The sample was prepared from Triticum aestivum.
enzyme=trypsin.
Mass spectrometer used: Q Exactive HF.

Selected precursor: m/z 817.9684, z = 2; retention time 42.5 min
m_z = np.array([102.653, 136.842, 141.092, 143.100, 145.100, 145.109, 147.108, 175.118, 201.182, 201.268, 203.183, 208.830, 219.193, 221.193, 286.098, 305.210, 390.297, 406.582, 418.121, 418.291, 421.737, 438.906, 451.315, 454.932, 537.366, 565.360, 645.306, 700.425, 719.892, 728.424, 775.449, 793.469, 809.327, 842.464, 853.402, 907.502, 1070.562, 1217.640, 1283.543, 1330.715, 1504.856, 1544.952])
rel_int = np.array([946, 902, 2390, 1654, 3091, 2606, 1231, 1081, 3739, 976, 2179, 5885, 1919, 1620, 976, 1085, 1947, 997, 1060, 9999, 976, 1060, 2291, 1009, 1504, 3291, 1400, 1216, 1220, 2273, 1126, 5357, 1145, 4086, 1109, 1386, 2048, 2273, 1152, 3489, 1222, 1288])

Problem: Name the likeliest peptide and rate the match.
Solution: [+304.2054]-IFYNPGTSK[+304.2054], probability 99%

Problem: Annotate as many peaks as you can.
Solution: 451.32 y1 | 793.47 y5 | 907.50 y6 | 1070.56 y7 | 1217.64 y8 | 418.29 b1 | 565.36 b2 | 728.42 b3 | 842.46 b4 | 775.45 y5-H2O | 390.30 a1 | 537.37 a2 | 700.43 a3 | 305.21 cleaved tag

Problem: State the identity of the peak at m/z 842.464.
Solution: The signal at m/z 842.464 is annotated b4: the first 4 residues (IFYN), charge 1+.

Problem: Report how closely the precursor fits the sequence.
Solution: Error in ppm: -4.1 (calculated m/z 817.9717).

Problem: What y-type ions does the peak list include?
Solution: y1, y5, y6, y7 and y8.